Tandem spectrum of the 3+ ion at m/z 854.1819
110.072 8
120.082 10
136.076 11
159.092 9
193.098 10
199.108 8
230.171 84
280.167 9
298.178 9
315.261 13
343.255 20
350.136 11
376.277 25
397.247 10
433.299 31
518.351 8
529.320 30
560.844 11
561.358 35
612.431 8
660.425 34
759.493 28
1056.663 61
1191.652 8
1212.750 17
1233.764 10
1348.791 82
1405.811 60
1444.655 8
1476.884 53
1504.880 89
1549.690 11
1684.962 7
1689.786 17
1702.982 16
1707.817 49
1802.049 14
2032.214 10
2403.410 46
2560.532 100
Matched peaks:
| m/z | ion |
|---|---|
| 376.277 | y1 +K[TMT6plex] |
| 433.299 | y2 +G |
| 561.358 | y3 +Q |
| 660.425 | y4 +V |
| 759.493 | y5 +V |
| 1056.663 | y8 +PTV |
| 1212.750 | y10 +GV |
| 2032.214 | y15 |
| 343.255 | b1 +[TMT6plex]-I |
| 529.320 | b3 +AD |
| 560.844 | b6++ +AYK[TMT6plex] |
| 1233.764 | b7 +I |
| 1348.791 | b8 +D |
| 1405.811 | b9 +G |
| 1504.880 | b10 +V |
| 1702.982 | b12 +PT |
| 1802.049 | b13 +V |
| 1684.962 | b12-H2O |
| 315.261 | a1 |
| 1476.884 | a10 |
| 2560.532 | p |
| 199.108 | internal-PT |
| 280.167 | internal-VPT-H2O |
| 298.178 | internal-VPT |
| 350.136 | internal-DAY |
| 397.247 | internal-VPTV |
| 136.076 | imm(Y) |
| 230.171 | intact tag |
Best hit: [TMT6plex]-IADAYK[TMT6plex]IDGVPTVVVQGK[TMT6plex] (secure)
Calculated mass: 2559.5245 Da
Mass error: -0.2 ppm
Bond coverage: 13 of 17
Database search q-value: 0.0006
Source protein: Thiol:disulfide interchange protein (H16_A0161, Q0KFA8)
Measured neutral mass: 2559.524 Da
Residues whose order the peaks leave open: A2-D3, A4-K6, P11-T12

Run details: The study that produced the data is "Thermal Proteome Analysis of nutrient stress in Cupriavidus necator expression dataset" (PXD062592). Origin (species): Cupriavidus necator H16. Experimental condition: strain: H16; material: cells. Protease: trypsin. The peptides were measured on Q Exactive. Peaks come from MaxQuant's processed lists, in which most multiply charged fragments are given as 1+.